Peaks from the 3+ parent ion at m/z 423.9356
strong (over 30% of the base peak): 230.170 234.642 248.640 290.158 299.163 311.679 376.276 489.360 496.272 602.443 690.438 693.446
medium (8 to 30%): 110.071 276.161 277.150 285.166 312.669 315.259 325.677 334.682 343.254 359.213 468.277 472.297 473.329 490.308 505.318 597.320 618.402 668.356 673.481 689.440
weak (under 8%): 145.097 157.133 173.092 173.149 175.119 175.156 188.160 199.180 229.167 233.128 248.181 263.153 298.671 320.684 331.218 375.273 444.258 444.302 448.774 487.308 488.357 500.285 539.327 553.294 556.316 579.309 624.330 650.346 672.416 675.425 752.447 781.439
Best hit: (+229.16)-EHTALLK(+229.16) (99%)
Modified residues: a TMT 6/10/11-plex tag on the N-terminus and a TMT 6/10/11-plex tag on K7
Calculated mass: 1268.7858 Da
Mass error: -0.7 ppm
Bonds covered: 6 of 6
Measured neutral mass: 1268.785 Da
Order not fixed by the main ion series: none
Explained peaks:
* 110.071 = immonium H
* 145.097 = int(TA-CO)
* 173.092 = int(TA)
* 230.170 = tag ion
* 248.640 = b2^2
* 290.158 = b3-H2O^2
* 299.163 = b3^2
* 325.677 = b4-H2O^2
* 331.218 = a1
* 334.682 = b4^2
* 359.213 = b1
* 376.276 = y1
* 468.277 = a2
* 489.360 = y2
* 496.272 = b2
* 579.309 = b3-H2O
* 597.320 = b3
* 602.443 = y3
* 650.346 = b4-H2O
* 668.356 = b4
* 673.481 = y4
* 781.439 = b5

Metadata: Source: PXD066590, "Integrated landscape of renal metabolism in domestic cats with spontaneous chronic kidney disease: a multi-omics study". Species sampled: Felis catus. Conditions of this sample: material: kidney medulla. The protease here was trypsin. MS used: Orbitrap Fusion Lumos.